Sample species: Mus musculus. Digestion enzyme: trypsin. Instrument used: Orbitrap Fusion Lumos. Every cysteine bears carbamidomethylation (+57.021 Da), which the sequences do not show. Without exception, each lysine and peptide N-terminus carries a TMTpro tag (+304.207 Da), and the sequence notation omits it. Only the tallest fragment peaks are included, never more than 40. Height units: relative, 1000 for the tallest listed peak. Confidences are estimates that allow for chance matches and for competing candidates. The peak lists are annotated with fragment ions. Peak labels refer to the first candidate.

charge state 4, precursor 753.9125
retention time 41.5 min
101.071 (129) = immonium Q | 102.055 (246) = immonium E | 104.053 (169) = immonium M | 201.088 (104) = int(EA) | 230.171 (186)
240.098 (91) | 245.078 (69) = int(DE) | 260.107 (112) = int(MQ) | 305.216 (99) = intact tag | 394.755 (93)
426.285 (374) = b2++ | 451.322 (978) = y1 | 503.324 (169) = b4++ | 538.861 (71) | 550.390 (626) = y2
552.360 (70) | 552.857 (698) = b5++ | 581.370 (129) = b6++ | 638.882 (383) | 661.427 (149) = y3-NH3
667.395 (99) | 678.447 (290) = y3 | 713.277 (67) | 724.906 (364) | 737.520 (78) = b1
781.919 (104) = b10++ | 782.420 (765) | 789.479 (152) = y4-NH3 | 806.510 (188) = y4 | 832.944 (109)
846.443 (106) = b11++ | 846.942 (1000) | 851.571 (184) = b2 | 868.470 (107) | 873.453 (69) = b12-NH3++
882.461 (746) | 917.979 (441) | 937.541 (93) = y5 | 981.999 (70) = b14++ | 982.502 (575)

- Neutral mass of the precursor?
  Applying (m/z − 1.00728) × 4 yields 3011.621 Da.

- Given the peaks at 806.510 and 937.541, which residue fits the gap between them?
  With a residue mass of 131.040, methionine (M) matches the gap of 131.031.

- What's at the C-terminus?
  K, that is, lysine.

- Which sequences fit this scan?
  * KNPGVGNGDDEAAELMQQVK - 0.99

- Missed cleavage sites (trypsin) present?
  Missed cleavages: 1; C-terminal to K1.

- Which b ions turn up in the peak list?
  b1, b2, b4, b5, b6, b10, b11 and b14.

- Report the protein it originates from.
  Microtubule-associated protein RP/EB family member 1 (Mapre1, Q61166), residues 182 to 201.